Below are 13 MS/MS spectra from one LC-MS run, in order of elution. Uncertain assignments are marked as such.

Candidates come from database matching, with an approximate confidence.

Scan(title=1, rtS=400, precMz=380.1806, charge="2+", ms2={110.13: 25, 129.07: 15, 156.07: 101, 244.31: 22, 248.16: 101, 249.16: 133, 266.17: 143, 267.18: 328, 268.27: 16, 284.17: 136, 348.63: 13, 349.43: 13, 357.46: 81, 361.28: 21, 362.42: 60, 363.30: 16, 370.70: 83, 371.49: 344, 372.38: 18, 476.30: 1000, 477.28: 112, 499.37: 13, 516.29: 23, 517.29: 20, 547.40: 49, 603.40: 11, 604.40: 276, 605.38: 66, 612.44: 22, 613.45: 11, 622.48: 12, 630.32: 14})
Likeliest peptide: (-17.03)-QTAVDDK - uncertain, 45%; else something else - uncertain, 55%
Fragment ions: 244.31 y2-H2O; 266.17 b3-H2O; 267.18 b3-NH3; 284.17 b3; 371.49 p-H2O++; 476.30 y4; 477.28 y4 isotope; 547.40 y5

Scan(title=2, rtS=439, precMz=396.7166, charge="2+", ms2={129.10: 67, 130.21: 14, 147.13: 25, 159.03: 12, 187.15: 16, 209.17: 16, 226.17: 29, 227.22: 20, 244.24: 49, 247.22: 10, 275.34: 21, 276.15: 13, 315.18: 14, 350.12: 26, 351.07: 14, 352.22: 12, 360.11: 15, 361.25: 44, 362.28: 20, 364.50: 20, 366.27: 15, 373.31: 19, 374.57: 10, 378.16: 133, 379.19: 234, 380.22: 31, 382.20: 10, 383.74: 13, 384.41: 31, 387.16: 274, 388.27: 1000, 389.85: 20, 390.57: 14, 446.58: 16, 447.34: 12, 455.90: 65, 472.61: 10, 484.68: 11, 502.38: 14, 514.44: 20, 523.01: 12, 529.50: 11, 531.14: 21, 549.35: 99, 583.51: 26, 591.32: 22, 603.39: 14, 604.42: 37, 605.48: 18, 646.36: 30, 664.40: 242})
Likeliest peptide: KDFSAPK - uncertain, 55%; else something else - uncertain, 45%
Fragment ions: 129.10 y1-H2O; 147.13 y1; 384.41 y4-H2O; 549.35 y5 or b5; 664.40 y6

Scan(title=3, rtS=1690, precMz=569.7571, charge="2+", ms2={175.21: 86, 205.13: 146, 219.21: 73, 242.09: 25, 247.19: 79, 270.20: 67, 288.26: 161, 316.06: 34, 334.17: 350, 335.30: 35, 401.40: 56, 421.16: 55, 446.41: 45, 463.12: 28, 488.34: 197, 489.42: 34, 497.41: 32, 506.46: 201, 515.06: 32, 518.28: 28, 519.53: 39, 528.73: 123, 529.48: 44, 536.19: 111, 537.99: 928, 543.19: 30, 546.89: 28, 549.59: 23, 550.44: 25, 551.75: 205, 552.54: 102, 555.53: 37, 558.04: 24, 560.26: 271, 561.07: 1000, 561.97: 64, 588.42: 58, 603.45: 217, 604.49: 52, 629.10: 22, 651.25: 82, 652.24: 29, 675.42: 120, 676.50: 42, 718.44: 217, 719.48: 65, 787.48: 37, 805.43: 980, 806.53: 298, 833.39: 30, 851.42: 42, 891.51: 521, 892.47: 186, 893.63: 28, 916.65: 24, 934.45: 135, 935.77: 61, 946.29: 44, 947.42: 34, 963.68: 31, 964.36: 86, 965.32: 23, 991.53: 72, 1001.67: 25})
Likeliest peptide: M(+15.99)GESDDSLIR - secure, 99%
Modifications: oxidation on M1
Precursor error: +2.1 ppm
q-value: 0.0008
Fragment ions: 175.21 y1; 205.13 b2; 270.20 y2-H2O; 288.26 y2; 316.06 b3-H2O; 334.17 b3; 401.40 y3; 421.16 b4; 488.34 y4; 489.42 y4 isotope; 518.28 b5-H2O; 536.19 b5; 561.07 p-H2O++; 603.45 y5; 604.49 y5 isotope; 651.25 b6; 652.24 b6 isotope; 718.44 y6; 719.48 y6 isotope; 787.48 y7-H2O; 805.43 y7; 806.53 y7 isotope; 833.39 b8-H2O; 851.42 b8; 934.45 y8; 964.36 b9; 965.32 b9 isotope; 991.53 y9

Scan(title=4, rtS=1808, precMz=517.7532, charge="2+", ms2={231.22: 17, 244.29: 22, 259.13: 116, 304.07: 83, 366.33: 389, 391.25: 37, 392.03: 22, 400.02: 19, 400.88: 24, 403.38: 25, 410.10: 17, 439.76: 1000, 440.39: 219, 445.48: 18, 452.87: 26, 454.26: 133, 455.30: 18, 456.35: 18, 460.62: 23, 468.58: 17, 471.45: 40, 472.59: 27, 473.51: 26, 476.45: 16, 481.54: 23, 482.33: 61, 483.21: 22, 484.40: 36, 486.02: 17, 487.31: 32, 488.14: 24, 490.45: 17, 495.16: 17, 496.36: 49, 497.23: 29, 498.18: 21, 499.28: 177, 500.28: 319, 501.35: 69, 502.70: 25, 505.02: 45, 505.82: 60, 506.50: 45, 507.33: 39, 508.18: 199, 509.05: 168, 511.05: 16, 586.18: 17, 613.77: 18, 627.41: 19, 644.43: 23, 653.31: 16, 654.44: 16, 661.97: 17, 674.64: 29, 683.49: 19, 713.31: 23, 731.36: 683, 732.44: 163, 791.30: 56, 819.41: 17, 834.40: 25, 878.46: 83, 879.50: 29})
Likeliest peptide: GVFPQDM(+15.99)PK - probable, 85%; else something else - outside chance, 15%
Modifications: oxidation on M7
Precursor error: +1.5 ppm
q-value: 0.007
Fragment ions: 244.29 y2; 304.07 b3; 366.33 y6++; 391.25 y3; 439.76 y7++; 644.43 b6; 713.31 y6-H2O; 731.36 y6; 732.44 y6 isotope; 791.30 b7; 878.46 y7; 879.50 y7 isotope

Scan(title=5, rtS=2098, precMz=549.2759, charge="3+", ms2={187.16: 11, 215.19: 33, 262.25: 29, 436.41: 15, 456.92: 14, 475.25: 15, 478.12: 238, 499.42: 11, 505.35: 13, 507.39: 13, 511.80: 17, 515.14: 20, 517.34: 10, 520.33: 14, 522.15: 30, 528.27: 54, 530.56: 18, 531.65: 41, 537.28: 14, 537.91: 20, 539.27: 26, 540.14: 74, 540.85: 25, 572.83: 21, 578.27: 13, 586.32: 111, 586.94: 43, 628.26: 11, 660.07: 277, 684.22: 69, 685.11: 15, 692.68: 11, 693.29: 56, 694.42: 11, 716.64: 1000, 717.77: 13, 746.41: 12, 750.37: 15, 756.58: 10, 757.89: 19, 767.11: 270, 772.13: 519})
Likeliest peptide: LTIM(+15.99)APTRPEEEDK - secure, 99%
Modifications: oxidation on M4
Precursor error: +1.8 ppm
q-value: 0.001
Fragment ions: 215.19 b2; 262.25 y2; 478.12 y12+++; 528.27 b5-H2O; 586.32 y10++; 660.07 y11++; 716.64 y12++; 767.11 y13++

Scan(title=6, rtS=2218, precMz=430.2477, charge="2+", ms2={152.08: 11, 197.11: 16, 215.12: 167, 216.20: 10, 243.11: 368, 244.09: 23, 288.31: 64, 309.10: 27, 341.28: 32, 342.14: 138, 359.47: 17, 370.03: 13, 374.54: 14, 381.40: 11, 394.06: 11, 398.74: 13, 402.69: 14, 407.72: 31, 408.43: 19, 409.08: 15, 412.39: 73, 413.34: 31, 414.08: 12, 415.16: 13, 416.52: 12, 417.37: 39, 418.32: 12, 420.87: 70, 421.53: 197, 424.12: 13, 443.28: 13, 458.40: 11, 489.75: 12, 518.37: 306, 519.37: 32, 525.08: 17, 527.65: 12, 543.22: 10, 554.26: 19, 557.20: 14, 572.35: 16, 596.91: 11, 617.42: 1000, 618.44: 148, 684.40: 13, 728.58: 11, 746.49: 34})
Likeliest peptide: LEVTELR - probable, 85%; else something else - outside chance, 15%
Modifications: none
Precursor error: -0.3 ppm
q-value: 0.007
Fragment ions: 215.12 a2; 243.11 b2; 288.31 y2; 309.10 y5++; 342.14 b3; 417.37 y3; 418.32 y3 isotope; 421.53 p-H2O++; 518.37 y4; 519.37 y4 isotope; 617.42 y5; 618.44 y5 isotope; 746.49 y6

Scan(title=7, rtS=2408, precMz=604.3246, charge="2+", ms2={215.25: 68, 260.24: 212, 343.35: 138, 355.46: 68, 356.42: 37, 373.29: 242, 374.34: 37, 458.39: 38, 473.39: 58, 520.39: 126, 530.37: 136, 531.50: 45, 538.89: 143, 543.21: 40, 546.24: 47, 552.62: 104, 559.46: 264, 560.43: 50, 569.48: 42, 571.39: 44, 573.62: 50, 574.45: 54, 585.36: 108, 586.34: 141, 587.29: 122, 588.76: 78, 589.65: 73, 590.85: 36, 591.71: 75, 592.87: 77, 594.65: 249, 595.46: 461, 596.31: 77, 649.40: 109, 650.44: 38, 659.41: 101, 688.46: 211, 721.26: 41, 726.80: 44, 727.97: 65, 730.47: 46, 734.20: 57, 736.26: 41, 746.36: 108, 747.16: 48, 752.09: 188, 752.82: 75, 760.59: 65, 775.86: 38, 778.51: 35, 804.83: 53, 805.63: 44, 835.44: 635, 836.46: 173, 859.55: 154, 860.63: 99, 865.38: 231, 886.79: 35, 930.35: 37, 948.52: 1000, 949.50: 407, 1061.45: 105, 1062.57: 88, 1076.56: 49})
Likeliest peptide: no confident match

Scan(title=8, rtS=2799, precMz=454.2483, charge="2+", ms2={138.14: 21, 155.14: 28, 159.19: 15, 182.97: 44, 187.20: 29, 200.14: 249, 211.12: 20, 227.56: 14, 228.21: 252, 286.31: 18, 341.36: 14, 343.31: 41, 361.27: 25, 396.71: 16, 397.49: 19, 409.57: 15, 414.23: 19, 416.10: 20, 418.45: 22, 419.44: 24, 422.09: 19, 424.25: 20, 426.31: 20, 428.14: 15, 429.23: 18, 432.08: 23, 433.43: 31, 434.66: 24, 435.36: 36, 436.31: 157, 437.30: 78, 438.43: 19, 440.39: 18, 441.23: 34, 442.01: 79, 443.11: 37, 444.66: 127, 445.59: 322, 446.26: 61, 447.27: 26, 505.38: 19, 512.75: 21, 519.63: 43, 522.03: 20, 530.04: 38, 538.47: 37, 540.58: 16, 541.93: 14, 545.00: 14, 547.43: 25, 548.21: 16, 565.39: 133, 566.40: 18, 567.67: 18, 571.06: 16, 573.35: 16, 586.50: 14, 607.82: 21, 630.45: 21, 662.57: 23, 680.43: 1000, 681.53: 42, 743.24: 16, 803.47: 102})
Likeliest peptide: NLDGFTIK - uncertain, 60%; else something else - uncertain, 40%
Fragment ions: 200.14 a2; 211.12 b2-NH3; 228.21 b2; 361.27 y3; 445.59 p-H2O++; 565.39 y5; 566.40 y5 isotope; 630.45 b6-H2O; 680.43 y6; 681.53 y6 isotope

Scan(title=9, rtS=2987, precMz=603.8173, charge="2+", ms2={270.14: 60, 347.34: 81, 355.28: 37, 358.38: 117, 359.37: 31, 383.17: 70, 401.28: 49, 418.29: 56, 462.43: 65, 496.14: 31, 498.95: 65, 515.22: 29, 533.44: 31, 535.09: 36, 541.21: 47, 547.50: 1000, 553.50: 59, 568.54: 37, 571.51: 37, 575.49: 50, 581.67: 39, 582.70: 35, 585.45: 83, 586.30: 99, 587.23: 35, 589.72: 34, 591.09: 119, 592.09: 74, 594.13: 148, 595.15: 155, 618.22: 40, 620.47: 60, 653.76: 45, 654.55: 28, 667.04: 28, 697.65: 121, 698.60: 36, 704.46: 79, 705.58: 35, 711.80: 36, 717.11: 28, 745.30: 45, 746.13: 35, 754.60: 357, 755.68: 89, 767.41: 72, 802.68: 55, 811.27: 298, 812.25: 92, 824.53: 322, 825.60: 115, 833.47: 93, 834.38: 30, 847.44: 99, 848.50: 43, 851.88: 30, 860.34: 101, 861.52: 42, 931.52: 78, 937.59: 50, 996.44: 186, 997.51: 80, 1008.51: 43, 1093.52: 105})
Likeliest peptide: IPYEEIDLSK - probable, 95%
Modifications: none
Precursor error: +1.7 ppm
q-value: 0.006
Fragment ions: 347.34 y3; 462.43 y4; 547.50 y9++; 575.49 y5; 595.15 p-H2O++; 704.46 y6; 705.58 y6 isotope; 745.30 b6; 833.47 y7; 834.38 y7 isotope; 860.34 b7; 861.52 b7 isotope; 996.44 y8; 997.51 y8 isotope; 1093.52 y9

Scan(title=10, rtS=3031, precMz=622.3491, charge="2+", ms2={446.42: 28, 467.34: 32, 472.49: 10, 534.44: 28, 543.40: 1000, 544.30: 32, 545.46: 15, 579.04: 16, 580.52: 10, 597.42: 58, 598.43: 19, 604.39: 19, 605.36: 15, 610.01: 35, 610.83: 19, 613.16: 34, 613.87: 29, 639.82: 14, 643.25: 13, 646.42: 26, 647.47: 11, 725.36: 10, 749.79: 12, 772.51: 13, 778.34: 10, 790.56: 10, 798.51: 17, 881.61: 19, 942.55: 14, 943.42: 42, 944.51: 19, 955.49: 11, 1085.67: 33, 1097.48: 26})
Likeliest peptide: SAPSENLVSVLK - secure, 98%
Modifications: none
Precursor error: +1.3 ppm
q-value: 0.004
Fragment ions: 446.42 y4; 534.44 y10-H2O++; 543.40 y10++; 798.51 b8; 1085.67 y10

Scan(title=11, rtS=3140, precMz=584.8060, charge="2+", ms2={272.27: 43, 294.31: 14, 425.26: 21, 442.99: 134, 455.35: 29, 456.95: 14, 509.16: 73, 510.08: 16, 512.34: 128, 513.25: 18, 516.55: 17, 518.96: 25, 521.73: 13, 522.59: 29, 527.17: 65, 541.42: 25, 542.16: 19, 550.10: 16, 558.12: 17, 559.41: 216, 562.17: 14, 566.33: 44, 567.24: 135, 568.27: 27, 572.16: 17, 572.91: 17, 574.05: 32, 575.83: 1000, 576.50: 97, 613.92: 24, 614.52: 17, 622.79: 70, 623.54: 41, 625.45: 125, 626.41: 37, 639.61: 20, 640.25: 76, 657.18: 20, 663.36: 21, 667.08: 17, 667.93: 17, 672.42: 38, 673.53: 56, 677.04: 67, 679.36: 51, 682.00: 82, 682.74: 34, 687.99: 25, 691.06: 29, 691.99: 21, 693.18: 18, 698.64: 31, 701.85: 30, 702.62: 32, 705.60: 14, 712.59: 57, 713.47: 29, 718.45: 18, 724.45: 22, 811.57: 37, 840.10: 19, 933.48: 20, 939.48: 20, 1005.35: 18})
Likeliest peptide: QTQSVISMFK - probable, 95%
Modifications: none
Precursor error: +1.4 ppm
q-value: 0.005
Fragment ions: 425.26 y3; 512.34 y4; 513.25 y4 isotope; 575.83 p-H2O++; 625.45 y5; 626.41 y5 isotope; 724.45 y6; 811.57 y7; 939.48 y8

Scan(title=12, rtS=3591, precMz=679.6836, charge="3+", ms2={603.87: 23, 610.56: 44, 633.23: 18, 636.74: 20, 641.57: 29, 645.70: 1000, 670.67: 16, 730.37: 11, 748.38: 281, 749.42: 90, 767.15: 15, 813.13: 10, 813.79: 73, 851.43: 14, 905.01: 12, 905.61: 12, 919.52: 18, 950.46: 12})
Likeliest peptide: none found

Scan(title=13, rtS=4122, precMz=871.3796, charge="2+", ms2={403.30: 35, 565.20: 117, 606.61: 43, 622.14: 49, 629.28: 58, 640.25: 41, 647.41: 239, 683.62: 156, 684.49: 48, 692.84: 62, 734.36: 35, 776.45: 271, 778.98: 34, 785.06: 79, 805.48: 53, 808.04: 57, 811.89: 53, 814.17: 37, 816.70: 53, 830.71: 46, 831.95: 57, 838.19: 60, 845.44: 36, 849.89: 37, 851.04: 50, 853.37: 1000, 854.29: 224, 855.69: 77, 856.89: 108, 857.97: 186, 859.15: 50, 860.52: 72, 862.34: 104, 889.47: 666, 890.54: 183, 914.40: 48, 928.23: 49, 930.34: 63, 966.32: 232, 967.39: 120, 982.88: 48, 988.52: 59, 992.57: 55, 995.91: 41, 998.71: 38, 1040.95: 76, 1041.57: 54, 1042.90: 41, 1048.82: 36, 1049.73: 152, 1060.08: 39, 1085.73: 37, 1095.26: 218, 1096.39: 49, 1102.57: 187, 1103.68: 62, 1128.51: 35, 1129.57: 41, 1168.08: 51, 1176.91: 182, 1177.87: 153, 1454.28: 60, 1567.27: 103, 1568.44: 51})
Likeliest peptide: no reliable match

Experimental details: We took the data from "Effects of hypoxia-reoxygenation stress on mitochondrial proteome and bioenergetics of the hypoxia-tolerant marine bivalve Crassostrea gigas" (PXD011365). Taxon: Magallana gigas. The sample: material: gill mitochondria. Digestion of the proteins employed trypsin. Dissociation method: CID. Expect fragment mass errors of up to 0.5 m/z.